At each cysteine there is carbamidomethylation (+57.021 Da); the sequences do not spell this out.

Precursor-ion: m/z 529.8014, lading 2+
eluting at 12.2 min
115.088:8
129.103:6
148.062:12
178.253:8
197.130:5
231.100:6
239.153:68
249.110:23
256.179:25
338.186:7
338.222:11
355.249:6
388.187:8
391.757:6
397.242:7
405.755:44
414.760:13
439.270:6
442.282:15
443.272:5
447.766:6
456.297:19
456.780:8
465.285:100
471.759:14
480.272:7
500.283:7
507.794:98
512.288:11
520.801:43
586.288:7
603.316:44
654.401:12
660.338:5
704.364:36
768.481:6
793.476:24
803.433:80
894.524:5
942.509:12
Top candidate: VRVTPTRTE [very high]
Chemical formula: C44H79N15O15
Monoisotopic mass: 1057.5880 Da
Share of listed intensity explained: 63%
Bond coverage: 7 of 8
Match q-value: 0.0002
Protein: Small ribosomal subunit protein uS3 (RPS3, P23396)
Protein positions: 39-47
Organism: Homo sapiens
Neutral mass: 1057.588 Da
Order not shown by the fragments: P5-T6
Peaks accounted for:
115.088:8 (unknown)
129.103:6 (unknown)
148.062:12 (y1)
178.253:8 (unknown)
197.130:5 (unknown)
231.100:6 (y2-H2O)
239.153:68 (b2-NH3)
249.110:23 (y2)
256.179:25 (b2)
338.186:7 (unknown)
338.222:11 (b3-NH3)
355.249:6 (b3)
388.187:8 (y3-NH3)
391.757:6 (unknown)
397.242:7 (b7-NH3++)
405.755:44 (b7++)
414.760:13 (unknown)
439.270:6 (b4-NH3)
442.282:15 (unknown)
443.272:5 (unknown)
447.766:6 (b8-NH3++)
456.297:19 (b4)
456.780:8 (unknown)
465.285:100 (unknown)
471.759:14 (y8-NH3++)
480.272:7 (y8++)
500.283:7 (unknown)
507.794:98 (unknown)
512.288:11 (unknown)
520.801:43 (precursor-H2O++)
586.288:7 (y5-NH3)
603.316:44 (y5)
654.401:12 (b6)
660.338:5 (unknown)
704.364:36 (y6)
768.481:6 (unknown)
793.476:24 (b7-NH3)
803.433:80 (y7)
894.524:5 (b8-NH3)
942.509:12 (y8-NH3)

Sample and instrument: This one is from Homo sapiens. Experimental condition: material: cell lysate affinity pull-down; extract: anti-HA pull-down. Digestion was done with Glu-C. Mass spectrometer: Orbitrap Fusion Lumos. Fragmentation method: HCD.